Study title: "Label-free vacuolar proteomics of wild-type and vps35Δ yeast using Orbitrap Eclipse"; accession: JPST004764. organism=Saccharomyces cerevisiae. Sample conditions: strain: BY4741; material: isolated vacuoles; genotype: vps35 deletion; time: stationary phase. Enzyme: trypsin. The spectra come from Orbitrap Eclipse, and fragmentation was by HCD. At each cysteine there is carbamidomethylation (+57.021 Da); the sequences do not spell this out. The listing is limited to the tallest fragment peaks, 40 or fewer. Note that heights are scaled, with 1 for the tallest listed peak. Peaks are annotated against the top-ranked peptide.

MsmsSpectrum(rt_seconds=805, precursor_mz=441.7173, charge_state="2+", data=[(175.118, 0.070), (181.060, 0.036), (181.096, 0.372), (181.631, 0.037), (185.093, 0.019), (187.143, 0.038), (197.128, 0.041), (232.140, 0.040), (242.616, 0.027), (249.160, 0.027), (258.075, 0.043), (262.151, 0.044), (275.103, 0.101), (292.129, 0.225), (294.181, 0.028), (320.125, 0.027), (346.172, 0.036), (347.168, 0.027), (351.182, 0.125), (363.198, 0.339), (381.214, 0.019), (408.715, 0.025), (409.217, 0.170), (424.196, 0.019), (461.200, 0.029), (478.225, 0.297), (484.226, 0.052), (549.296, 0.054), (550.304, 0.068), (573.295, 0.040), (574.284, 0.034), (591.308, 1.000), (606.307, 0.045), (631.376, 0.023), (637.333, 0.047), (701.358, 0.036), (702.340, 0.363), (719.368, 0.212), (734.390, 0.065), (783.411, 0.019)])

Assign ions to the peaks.
175.118 [y(1)], 262.151 [y(2)], 363.198 [y(3)], 478.225 [y(4)], 591.308 [y(5)], 719.368 [y(6)], 292.129 [b(2)], 346.172 [y(3)-NH3], 461.200 [y(4)-NH3], 573.295 [y(5)-H2O], 574.284 [y(5)-NH3], 701.358 [y(6)-H2O], 702.340 [y(6)-NH3], 351.182 [y(6)-H2O 2+], 275.103 [b(2)-NH3]

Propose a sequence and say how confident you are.
YQLDTSR
Confidence: 99%

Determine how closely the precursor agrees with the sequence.
Expected m/z 441.7194; deviation -4.8 ppm.

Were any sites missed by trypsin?
None.